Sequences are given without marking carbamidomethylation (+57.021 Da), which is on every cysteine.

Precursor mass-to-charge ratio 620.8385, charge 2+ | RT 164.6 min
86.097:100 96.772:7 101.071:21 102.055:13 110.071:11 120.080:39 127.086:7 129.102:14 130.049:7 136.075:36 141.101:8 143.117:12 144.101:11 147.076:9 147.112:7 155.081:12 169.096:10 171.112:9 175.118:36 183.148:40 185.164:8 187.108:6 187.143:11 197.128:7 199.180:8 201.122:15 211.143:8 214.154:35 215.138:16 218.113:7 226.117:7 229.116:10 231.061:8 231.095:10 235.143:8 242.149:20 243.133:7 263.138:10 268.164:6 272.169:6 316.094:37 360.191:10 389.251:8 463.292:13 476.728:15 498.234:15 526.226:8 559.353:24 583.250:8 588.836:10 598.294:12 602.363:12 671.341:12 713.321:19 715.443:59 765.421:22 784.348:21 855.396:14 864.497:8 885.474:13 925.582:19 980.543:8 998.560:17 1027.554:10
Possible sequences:
  (-17.03)-QGM(+15.99)PIGVAVTLR: secure, 98%
Modifications: cyclisation to pyroglutamate on the N-terminus and oxidation on M3 | Elemental formula: C54H93N15O16S | Error: -1.7 ppm | Matched intensity: 36% | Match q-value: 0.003 | Observed mass: 1239.662 Da | Order not fixed by the main ion series: Q1-M3, P4-I5, A8-V9, T10-L11
Ion assignments:
86.097 100 imm(L/I)
96.772 7 none
101.071 21 imm(Q)
102.055 13 none
110.071 11 none
120.080 39 none
127.086 7 none
129.102 14 none
130.049 7 none
136.075 36 none
141.101 8 none
143.117 12 none
144.101 11 none
147.076 9 none
147.112 7 none
155.081 12 none
169.096 10 none
171.112 9 none
175.118 36 y1
183.148 40 none
185.164 8 none
187.108 6 none
187.143 11 none
197.128 7 none
199.180 8 none
201.122 15 none
211.143 8 none
214.154 35 none
215.138 16 none
218.113 7 none
226.117 7 none
229.116 10 none
231.061 8 none
231.095 10 none
235.143 8 none
242.149 20 none
243.133 7 none
263.138 10 none
268.164 6 PIG internal
272.169 6 none
316.094 37 b3
360.191 10 none
389.251 8 y3
463.292 13 y9(2+)
476.728 15 none
498.234 15 a5
526.226 8 b5
559.353 24 y5
583.250 8 b6
588.836 10 p-CH4SO(2+)
598.294 12 none
602.363 12 none
671.341 12 none
713.321 19 none
715.443 59 y7
765.421 22 none
784.348 21 none
855.396 14 none
864.497 8 none
885.474 13 none
925.582 19 y9
980.543 8 none
998.560 17 none
1027.554 10 none

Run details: Conditions of this sample: organism: Synechococcus; treatment: cyanophage infection. The sample was digested using trypsin. Instrument = Q Exactive; fragmentation = HCD.